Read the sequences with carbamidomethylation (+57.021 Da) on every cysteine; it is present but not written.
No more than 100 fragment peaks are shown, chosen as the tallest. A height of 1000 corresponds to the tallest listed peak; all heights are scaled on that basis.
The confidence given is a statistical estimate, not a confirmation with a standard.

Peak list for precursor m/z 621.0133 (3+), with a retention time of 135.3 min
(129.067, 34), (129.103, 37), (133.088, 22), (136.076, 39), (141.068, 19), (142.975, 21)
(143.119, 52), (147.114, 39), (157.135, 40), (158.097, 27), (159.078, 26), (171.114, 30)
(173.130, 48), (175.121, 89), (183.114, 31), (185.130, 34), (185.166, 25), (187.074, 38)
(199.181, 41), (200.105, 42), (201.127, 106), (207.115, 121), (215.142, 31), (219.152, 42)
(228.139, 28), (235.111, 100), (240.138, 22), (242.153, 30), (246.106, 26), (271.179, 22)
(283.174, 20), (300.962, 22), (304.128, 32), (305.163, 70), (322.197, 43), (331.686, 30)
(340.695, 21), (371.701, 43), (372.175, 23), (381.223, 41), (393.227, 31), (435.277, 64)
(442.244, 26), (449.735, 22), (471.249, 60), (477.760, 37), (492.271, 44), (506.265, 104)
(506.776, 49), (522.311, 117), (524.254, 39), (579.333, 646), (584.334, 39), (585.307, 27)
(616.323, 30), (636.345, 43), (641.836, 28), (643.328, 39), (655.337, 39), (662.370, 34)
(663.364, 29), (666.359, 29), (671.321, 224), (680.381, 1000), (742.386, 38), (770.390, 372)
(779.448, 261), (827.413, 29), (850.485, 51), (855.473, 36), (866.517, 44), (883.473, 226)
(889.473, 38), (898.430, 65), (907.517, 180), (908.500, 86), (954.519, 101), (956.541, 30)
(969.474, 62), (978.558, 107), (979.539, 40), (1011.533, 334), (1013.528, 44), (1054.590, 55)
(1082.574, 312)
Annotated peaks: 129.067 = int. AG, 143.119 = int. AV-CO, 157.135 = int. AL-CO, 159.078 = a2+, 171.114 = int. AV, 173.130 = int. LS-CO, 175.121 = y1+, 183.114 = int. LS-H2O, 185.130 = int. AL, 187.074 = b2+, 200.105 = int. AGA, 201.127 = int. LS, 228.139 = int. GAV, 242.153 = int. IAG, 305.163 = y2-NH3+, 322.197 = y2+, 331.686 = y6-H2O++, 340.695 = y6++, 381.223 = y7-H2O++, 435.277 = y3+, 442.244 = b8++, 477.760 = b9++, 506.265 = b10++, 522.311 = y4+, 524.254 = b5+, 579.333 = y5+, 641.836 = b13++, 643.328 = a6+, 662.370 = y6-H2O+, 663.364 = y6-NH3+, 671.321 = b6+, 680.381 = y6+, 770.390 = b7+, 779.448 = y7+, 850.485 = y8+, 883.473 = b8+, 907.517 = y9+, 954.519 = b9+, 978.558 = y10+, 1011.533 = b10+, 1082.574 = b11+
Likeliest peptide: DALSHFVIAGAVTGSLFR (0.99)
Modifications: none
Chemical formula: C85H133N23O24
Error: +15.4 ppm
Bond coverage: 14 of 17
Protein match: Complex I assembly factor TIMMDC1, mitochondrial (TIMMDC1, Q9NPL8)
Protein positions: 163-180
Residues the ladder does not order: D1-A2, L3-H5

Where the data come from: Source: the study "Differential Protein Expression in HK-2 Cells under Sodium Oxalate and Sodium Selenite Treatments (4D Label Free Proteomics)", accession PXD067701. The sample is from Homo sapiens. Peptides were generated by digestion with trypsin. Fragmentation by HCD; spectra measured on Q Exactive.